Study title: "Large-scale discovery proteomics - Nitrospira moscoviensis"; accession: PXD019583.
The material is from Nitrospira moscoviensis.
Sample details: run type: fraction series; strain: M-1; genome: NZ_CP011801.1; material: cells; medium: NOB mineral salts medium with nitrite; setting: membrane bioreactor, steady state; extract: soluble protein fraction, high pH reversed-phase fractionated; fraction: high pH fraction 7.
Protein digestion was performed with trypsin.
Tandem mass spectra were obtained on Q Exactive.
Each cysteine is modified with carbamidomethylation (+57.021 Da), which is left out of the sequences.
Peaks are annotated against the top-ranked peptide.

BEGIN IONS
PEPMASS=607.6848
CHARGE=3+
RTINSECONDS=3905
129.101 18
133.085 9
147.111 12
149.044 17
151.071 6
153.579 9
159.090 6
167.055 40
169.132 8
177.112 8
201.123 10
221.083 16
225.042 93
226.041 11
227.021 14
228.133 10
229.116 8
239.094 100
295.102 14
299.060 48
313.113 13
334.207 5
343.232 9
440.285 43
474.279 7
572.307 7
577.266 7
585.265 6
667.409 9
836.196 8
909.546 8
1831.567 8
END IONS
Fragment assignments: y1+ at 147.111; y3+ at 343.232; y4+ at 440.285; y6+ at 667.409; y6++ at 334.207; y8+ at 909.546; b5+ at 572.307; y1-H2O+ at 129.101
Ranked matches:
* IKNTDIVQELNLPPVK (90%)
PTMs: none
Formula: C82H141N21O25
Calculated monoisotopic mass: 1820.0407 Da
Precursor error: -4.5 ppm
Protein match: Iron-sulfur cluster assembly scaffold protein IscU (iscU, A0A0K2GID4)
Protein's organism: Nitrospira moscoviensis
Observed mass: 1820.033 Da
Stretches of unproven order: I1-D5, I6-Q8, E9-L10, N11-L12, P14-V15